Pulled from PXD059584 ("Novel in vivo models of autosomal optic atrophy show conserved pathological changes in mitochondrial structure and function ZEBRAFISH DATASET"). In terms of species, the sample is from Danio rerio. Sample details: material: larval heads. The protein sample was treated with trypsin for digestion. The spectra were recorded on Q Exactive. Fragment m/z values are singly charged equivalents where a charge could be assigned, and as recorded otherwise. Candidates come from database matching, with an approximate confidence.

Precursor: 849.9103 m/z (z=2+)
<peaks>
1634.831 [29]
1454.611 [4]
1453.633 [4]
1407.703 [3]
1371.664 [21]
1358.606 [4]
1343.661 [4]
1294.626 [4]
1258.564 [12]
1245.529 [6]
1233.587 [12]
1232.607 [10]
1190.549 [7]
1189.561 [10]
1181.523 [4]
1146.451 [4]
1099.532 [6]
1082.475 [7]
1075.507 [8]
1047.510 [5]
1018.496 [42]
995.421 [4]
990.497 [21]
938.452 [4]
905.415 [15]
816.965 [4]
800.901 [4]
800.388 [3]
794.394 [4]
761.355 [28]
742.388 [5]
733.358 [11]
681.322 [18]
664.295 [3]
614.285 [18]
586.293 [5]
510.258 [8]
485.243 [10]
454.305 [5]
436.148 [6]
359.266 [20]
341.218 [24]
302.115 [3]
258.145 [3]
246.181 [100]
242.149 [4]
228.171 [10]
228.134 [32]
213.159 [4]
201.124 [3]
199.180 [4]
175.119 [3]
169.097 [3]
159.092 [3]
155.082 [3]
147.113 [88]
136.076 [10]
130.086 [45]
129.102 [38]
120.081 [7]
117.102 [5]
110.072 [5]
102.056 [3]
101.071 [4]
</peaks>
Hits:
- AGAEREFSGLGNC(triox)LVK - 90%
Monoisotopic mass: 1697.8043 Da | Precursor error: +1.0 ppm | Share of listed intensity explained: 71% | Cleavages seen: 10 of 15 | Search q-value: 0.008 | Protein: ADP/ATP translocase (slc25a5, Q8JHI0) | Stretches of unproven order: A1-R5, S8-G9
Assigned peaks:
<peaks>
1634.831 [29] <unknown>
1454.611 [4] <unknown>
1453.633 [4] <b14+>
1407.703 [3] <unknown>
1371.664 [21] <unknown>
1358.606 [4] <unknown>
1343.661 [4] <unknown>
1294.626 [4] <unknown>
1258.564 [12] <unknown>
1245.529 [6] <unknown>
1233.587 [12] <unknown>
1232.607 [10] <unknown>
1190.549 [7] <unknown>
1189.561 [10] <b12+>
1181.523 [4] <unknown>
1146.451 [4] <unknown>
1099.532 [6] <unknown>
1082.475 [7] <unknown>
1075.507 [8] <b11+>
1047.510 [5] <unknown>
1018.496 [42] <b10+>
995.421 [4] <unknown>
990.497 [21] <a10+>
938.452 [4] <y9+>
905.415 [15] <b9+>
816.965 [4] <unknown>
800.901 [4] <unknown>
800.388 [3] <unknown>
794.394 [4] <y7+>
761.355 [28] <b7+>
742.388 [5] <unknown>
733.358 [11] <a7+>
681.322 [18] <y6+>
664.295 [3] <y6-NH3+>
614.285 [18] <b6+>
586.293 [5] <a6+>
510.258 [8] <y4+>
485.243 [10] <b5+>
454.305 [5] <unknown>
436.148 [6] <int(LGNC(triox))>
359.266 [20] <y3+>
341.218 [24] <unknown>
302.115 [3] <unknown>
258.145 [3] <int(SGL)>
246.181 [100] <y2+>
242.149 [4] <unknown>
228.171 [10] <y2-H2O+>
228.134 [32] <int(GLG)>
213.159 [4] <int(LV)>
201.124 [3] <unknown>
199.180 [4] <unknown>
175.119 [3] <unknown>
169.097 [3] <unknown>
159.092 [3] <unknown>
155.082 [3] <unknown>
147.113 [88] <y1+>
136.076 [10] <unknown>
130.086 [45] <y1-NH3+>
129.102 [38] <y1-H2O+>
120.081 [7] <F immonium>
117.102 [5] <unknown>
110.072 [5] <unknown>
102.056 [3] <E immonium>
101.071 [4] <a2+>
</peaks>